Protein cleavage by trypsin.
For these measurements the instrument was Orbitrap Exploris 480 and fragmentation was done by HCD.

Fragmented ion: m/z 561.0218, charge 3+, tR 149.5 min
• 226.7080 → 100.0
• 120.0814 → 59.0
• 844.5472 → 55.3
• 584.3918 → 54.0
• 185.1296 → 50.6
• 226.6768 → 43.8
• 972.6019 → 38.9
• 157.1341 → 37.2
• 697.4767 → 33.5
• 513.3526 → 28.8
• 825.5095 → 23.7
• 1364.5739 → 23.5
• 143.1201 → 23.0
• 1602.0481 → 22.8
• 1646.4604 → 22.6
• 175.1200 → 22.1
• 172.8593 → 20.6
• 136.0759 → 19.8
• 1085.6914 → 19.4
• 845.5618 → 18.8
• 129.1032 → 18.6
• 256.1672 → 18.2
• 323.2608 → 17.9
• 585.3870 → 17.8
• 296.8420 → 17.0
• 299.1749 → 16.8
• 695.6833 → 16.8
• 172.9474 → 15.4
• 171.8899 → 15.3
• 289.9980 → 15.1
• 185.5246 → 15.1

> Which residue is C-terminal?
Arginine [R].

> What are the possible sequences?
LAAVQLLQFLAPKIR (0.99)

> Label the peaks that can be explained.
* 120.0814 = Imm-F
* 157.1341 = a2
* 175.1200 = y1
* 185.1296 = b2
* 256.1672 = b3
* 299.1749 = int(AVQ)
* 513.3526 = y4
* 584.3918 = y5
* 697.4767 = y6
* 844.5472 = y7
* 972.6019 = y8
* 1085.6914 = y9